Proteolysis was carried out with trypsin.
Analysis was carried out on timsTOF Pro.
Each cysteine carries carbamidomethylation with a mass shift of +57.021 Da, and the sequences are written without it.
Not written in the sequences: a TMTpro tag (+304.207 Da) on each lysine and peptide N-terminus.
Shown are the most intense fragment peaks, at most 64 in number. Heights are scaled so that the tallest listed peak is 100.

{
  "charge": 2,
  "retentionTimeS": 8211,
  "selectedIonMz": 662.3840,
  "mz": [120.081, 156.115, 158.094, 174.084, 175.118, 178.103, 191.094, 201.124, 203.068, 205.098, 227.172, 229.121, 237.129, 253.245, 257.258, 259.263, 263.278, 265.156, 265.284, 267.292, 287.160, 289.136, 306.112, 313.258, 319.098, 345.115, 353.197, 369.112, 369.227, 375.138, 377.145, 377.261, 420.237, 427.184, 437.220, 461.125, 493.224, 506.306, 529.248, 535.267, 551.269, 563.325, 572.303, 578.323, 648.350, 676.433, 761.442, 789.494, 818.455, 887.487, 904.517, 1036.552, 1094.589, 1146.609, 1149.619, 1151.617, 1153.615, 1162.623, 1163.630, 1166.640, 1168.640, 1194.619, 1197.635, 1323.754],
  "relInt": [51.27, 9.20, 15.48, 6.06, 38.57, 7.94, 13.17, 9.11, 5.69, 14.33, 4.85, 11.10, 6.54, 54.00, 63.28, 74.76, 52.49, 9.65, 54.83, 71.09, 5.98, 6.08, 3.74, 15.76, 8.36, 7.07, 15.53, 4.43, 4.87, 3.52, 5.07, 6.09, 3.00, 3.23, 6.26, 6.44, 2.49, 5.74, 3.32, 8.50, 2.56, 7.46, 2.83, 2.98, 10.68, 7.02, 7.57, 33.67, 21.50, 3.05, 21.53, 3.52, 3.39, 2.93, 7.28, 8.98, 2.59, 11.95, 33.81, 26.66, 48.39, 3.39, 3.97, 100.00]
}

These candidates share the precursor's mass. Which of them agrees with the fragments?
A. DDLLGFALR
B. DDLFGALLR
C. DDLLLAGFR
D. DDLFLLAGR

DDLLGFALR, labeled A. Matches (b and y ions) = 11 for A, 7 for B, 8 for C and 6 for D.

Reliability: 99%
Fragment ions: 120.081 (Imm-F), 158.094 (y1-NH3), 175.118 (y1), 420.237 (b1), 506.306 (y4), 535.267 (b2), 563.325 (y5), 648.350 (b3), 761.442 (b4), 789.494 (y7), 818.455 (b5), 887.487 (y8-NH3), 904.517 (y8), 1036.552 (b7), 1323.754 (prec)